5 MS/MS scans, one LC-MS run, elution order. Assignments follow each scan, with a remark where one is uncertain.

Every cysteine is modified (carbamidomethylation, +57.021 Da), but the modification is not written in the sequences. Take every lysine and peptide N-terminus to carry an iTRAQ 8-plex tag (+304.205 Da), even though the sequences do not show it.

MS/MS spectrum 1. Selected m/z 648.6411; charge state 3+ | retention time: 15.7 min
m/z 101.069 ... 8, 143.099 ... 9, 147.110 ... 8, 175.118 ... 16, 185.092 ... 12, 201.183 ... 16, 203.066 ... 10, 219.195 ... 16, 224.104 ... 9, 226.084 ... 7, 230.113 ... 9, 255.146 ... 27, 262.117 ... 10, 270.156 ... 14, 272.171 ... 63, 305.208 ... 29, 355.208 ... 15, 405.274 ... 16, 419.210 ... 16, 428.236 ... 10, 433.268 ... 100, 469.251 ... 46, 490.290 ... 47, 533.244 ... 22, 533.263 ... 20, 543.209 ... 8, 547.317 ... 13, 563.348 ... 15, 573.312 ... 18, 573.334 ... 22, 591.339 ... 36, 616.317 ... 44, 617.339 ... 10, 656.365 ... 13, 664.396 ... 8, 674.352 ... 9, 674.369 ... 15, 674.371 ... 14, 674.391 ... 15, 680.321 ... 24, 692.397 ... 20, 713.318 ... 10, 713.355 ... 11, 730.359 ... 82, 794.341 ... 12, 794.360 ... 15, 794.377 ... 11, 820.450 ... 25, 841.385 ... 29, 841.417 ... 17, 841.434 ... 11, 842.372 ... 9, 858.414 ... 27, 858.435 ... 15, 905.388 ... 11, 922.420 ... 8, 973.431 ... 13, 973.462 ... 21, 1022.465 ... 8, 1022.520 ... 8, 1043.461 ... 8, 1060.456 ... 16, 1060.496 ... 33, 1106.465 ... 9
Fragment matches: none made
Interpretation: no reliable match

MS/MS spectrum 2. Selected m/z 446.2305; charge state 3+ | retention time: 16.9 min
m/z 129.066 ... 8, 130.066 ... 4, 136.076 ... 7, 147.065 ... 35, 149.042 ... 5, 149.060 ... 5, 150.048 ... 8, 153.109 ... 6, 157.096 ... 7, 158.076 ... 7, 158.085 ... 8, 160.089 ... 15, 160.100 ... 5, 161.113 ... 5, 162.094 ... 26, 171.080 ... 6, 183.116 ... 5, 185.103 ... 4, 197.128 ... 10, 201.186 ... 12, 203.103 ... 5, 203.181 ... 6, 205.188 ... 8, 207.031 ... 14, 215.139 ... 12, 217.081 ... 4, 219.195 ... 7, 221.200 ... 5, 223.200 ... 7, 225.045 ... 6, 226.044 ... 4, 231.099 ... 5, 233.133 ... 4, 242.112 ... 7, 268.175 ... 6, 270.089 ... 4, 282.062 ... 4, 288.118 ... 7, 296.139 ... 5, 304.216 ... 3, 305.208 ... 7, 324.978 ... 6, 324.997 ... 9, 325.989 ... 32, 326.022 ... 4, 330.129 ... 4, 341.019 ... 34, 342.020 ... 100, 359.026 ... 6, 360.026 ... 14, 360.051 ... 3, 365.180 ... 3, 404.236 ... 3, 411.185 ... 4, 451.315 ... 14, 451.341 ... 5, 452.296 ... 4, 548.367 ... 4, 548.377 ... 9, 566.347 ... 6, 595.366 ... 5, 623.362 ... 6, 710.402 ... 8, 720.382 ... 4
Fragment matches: none made
Interpretation: no peptide assigned

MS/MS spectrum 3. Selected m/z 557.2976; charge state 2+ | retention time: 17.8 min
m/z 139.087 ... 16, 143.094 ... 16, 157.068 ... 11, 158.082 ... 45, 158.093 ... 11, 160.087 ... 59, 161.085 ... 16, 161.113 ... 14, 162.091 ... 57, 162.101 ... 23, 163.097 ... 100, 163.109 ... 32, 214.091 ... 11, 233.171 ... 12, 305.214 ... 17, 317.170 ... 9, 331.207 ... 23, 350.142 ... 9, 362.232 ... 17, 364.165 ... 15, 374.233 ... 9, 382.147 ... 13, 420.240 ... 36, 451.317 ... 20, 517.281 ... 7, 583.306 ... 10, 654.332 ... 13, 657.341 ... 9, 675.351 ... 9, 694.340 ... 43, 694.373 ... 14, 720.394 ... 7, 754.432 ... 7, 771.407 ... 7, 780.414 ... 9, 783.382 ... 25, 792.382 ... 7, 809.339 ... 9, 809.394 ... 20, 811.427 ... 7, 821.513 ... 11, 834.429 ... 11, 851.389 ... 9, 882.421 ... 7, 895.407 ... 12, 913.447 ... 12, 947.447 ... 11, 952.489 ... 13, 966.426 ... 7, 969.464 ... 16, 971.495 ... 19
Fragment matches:
- y3, 331.207
- y6, 694.340
- b1, 420.240
- b2, 583.306
- b3, 654.332
- b4, 783.382
- y1-NH3, 158.093
- cleaved tag, 305.214
Interpretation: DYAEVGR 35% / other 65%

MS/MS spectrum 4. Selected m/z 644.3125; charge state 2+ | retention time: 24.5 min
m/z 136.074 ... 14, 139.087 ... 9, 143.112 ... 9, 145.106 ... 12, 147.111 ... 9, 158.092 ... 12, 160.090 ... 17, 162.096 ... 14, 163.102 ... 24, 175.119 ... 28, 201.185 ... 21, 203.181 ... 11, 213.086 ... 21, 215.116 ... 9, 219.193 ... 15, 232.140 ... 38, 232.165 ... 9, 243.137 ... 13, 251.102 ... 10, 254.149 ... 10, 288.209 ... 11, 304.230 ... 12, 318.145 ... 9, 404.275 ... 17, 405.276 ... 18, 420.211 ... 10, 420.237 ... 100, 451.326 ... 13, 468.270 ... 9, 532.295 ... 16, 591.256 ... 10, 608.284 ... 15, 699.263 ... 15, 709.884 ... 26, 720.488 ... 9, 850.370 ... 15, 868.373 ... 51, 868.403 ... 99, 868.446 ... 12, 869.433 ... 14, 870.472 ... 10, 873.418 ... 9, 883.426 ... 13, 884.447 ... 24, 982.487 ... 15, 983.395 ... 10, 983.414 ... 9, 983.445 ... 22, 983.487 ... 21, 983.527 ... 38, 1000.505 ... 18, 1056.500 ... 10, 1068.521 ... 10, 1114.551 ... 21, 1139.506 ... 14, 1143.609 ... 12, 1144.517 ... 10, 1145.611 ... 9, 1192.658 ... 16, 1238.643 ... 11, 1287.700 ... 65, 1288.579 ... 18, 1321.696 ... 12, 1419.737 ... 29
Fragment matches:
- y1, 175.119
- y2, 232.140
- y6, 608.284
- y8, 868.403
- b1, 420.237
- b5, 884.447
- b7, 1056.500
- y1-NH3, 158.092
- y2-NH3, 215.116
- y6-NH3, 591.256
- y8-H2O, 850.370
- PYG internal, 318.145
- immonium Y, 136.074
Interpretation: DPYGFGDGR 70% / other 30%

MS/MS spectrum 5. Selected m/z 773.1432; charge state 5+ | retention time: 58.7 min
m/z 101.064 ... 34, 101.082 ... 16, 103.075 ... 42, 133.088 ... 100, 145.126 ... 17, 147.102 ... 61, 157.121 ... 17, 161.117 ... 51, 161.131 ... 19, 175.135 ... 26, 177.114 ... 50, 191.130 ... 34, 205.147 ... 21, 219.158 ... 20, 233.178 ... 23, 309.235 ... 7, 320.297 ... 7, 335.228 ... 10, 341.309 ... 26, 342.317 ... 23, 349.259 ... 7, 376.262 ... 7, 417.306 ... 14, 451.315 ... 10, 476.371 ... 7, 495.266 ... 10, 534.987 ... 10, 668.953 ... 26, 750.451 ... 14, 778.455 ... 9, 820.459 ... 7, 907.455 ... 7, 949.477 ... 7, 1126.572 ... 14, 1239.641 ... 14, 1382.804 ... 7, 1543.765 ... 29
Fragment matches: none made
Interpretation: none found

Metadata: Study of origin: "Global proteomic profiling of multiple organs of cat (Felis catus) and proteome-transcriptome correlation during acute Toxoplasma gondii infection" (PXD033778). The sample was sourced from Felis catus. Cats were orally infected with Toxoplasma gondii PRU cysts or given PBS, and six organs were harvested on day 7 post-infection. iTRAQ 8-plex proteomics compared infected and control cats in each organ. Sample details: time: 7 days post-infection. Digestion of the proteins employed trypsin. Spectra from TripleTOF 5600.